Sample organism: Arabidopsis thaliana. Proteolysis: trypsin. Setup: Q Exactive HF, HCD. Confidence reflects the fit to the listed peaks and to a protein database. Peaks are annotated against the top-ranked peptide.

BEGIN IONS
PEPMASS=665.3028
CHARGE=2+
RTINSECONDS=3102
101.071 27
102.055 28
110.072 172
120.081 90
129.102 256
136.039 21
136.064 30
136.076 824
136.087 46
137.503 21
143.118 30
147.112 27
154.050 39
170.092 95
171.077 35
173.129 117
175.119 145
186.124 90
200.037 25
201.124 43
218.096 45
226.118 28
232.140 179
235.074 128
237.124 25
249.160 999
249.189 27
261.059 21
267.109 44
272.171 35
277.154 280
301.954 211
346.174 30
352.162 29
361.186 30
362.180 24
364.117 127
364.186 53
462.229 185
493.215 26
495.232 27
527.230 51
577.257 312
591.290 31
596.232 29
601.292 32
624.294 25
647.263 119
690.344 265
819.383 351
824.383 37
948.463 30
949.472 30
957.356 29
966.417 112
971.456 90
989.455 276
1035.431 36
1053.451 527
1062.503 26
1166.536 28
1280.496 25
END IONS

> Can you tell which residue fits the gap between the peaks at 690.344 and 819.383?
The match is glutamate (E): gap 129.039, residue mass 129.043.

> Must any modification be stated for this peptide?
Yes, report oxidation on M4.

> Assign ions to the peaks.
175.119: y_1 +R
232.140: y_2 +G
361.186: y_3 +E
462.229: y_4 +T
577.257: y_5 +D
690.344: y_6 +L
819.383: y_7 +E
966.417: y_8 +M(ox)
1053.451: y_9 +S
527.230: y_9++
1166.536: y_10 +L
277.154: b_2 +YL
364.186: b_3 +S
989.455: y_9-CH4SO
495.232: y_9-CH4SO++
346.174: b_3-H2O
493.215: b_4-H2O
249.160: a_2
173.129: internal LS-CO
201.124: internal LS
235.074: internal SM(ox)
364.117: internal SM(ox)E
102.055: E immonium
136.076: Y immonium

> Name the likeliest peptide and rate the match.
YLSM(ox)ELDTEGR
Posterior probability: 99%
Close rivals: none

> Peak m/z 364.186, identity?
The peak at m/z 364.186 is the ion b_3, which here means the first 3 residues (YLS), charge 1+.

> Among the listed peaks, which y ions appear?
y1, y2, y3, y4, y5, y6, y7, y8, y9 and y10.

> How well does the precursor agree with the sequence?
Theoretical m/z 665.3032; mass error -0.6 ppm.